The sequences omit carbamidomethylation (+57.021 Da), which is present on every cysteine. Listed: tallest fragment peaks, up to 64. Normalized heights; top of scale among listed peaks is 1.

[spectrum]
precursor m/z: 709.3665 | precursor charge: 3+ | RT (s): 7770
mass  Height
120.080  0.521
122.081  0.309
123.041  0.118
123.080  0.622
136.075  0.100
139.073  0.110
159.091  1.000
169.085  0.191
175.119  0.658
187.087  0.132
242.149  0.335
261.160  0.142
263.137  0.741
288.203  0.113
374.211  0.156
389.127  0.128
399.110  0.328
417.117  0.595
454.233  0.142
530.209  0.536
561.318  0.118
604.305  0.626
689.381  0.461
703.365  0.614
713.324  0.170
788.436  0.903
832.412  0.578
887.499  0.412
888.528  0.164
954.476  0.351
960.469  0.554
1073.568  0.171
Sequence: APDLQGMLQVLQEVTEAQR
How sure: almost certain, 99%
Calculated mass: 2125.0838 Da
Intensity explained: 32%
Bond coverage: 9 of 18
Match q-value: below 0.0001
Explained peaks:
y1: 175.119
y3: 374.211
y5: 604.305
y6: 703.365
b7: 713.324
y7: 832.412
b9: 954.476
y8: 960.469
y9: 1073.568

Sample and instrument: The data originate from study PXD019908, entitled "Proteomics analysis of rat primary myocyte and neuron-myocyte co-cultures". Sample origin: Rattus norvegicus. Protein digestion was performed with trypsin. Instrument: Q Exactive.